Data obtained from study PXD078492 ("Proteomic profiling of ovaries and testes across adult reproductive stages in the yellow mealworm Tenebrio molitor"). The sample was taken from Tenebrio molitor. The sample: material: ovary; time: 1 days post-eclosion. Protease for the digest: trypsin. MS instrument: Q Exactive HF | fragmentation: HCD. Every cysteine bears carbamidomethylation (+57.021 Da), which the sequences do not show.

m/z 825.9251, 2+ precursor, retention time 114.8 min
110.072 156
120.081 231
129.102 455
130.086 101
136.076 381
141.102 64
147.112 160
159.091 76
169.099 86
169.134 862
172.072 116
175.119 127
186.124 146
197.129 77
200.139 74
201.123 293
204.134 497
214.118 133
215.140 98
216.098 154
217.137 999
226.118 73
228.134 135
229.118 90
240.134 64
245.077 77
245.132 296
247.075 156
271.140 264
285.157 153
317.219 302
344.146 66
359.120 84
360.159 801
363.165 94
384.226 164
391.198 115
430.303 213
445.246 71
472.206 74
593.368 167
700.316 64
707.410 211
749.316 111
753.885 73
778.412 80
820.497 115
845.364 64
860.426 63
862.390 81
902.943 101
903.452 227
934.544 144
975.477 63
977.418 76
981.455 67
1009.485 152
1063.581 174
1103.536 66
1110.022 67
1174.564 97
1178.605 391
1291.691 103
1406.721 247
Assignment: IMDIDENLNYLLGK
Certainty: confident, 99%
Elemental formula: C73H119N17O24S
Error: +1.3 ppm
Matched intensity: 61%
Backbone bonds with an ion: 12 of 13
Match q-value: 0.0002
Source protein: Paramyosin (GEV33_012666, A0A8J6L7Z8)
Position in protein: 483-496
Order taken from the database: I1-M2
Interpreted peaks:
- y1, 147.112
- y2, 204.134
- y3, 317.219
- y4, 430.303
- y5, 593.368
- y6, 707.410
- y7, 820.497
- y8, 934.544
- y9, 1063.581
- y10, 1178.605
- y11, 1291.691
- y12, 1406.721
- b2, 245.132
- b3, 360.159
- y1-H2O, 129.102
- y1-NH3, 130.086
- y2-H2O, 186.124
- a2, 217.137
- int(NL-CO), 200.139
- int(DI-CO), 201.123
- int(NL), 228.134
- int(DI), 229.118
- int(DE), 245.077
- int(MD), 247.075
- int(DID), 344.146
- int(DEN), 359.120
- int(LNY), 391.198
- int(IDEN), 472.206
- imm(Y), 136.076